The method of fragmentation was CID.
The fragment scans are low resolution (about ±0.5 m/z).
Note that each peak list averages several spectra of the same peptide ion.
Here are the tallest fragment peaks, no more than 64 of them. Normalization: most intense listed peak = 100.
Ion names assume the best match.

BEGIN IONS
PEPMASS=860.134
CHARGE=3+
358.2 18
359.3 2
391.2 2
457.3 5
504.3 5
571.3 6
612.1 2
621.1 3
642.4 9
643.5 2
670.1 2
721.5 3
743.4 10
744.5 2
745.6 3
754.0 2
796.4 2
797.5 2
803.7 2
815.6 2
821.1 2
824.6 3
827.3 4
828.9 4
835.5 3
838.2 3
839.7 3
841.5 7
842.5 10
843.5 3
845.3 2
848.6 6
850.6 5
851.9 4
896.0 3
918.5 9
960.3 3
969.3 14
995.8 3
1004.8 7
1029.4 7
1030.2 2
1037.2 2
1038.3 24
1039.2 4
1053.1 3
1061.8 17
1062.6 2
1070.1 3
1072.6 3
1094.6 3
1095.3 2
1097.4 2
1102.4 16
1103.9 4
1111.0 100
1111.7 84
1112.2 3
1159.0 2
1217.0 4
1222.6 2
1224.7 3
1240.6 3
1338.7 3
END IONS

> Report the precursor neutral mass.
2577.380 Da, which is the difference m/z − 1.00728 multiplied by 3.

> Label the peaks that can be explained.
y3 358.2
y3 isotope 359.3
b3 391.2
y4 457.3
b4 504.3
y5 571.3
y6 642.4
y6 isotope 643.5
y7 743.4
y7 isotope 744.5
b15(2+) 797.5
y16(2+) 848.6
b17(2+) 918.5
b18(2+) 969.3
y20(2+) 1038.3
b20(2+) 1061.8
y10 1072.6
y21(2+) 1094.6
b21-18(2+) or b21-17(2+) 1102.4
b21(2+) 1111.0
b11 1224.7
y12 1240.6
b12 1338.7

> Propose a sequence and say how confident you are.
VYQIPGKPEIVNPASELTANVPNK - high

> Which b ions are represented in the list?
b3, b4, b11, b12, b15, b17, b18, b20 and b21.